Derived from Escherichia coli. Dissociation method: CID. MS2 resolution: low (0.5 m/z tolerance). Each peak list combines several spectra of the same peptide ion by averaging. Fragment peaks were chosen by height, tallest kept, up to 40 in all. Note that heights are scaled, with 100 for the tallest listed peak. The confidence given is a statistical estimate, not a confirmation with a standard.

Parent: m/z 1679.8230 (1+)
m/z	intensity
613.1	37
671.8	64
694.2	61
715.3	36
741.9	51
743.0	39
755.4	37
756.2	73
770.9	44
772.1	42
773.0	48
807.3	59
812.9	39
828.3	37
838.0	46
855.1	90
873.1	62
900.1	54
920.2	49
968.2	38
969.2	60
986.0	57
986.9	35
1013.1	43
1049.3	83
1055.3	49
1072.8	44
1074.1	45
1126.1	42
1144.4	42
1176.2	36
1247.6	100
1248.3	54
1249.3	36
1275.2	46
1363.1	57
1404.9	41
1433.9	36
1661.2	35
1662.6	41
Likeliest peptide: SVMDVVELISAMEEK
Conf.: almost certain
Formula: C71H122N16O26S2
Theoretical neutral mass: 1678.8158 Da
Backbone bonds with an ion: 5 of 14
Protein: Large ribosomal subunit protein bL12 (rplL, P0A7K2)
Location: 16-30
Species: Escherichia coli
Stretches of unproven order: S1-V6, S10-A11, M12-K15
Ion assignments: y6+ 694.2, y7+ 807.3, y8+ 920.2, y9+ 1049.3, b8+ 873.1, b11+ 1144.4, b6-H2O+ 613.1, b8-H2O+ 855.1, b9-H2O+ 968.2, b10-H2O+ 1055.3, y11+ or a12+ 1247.6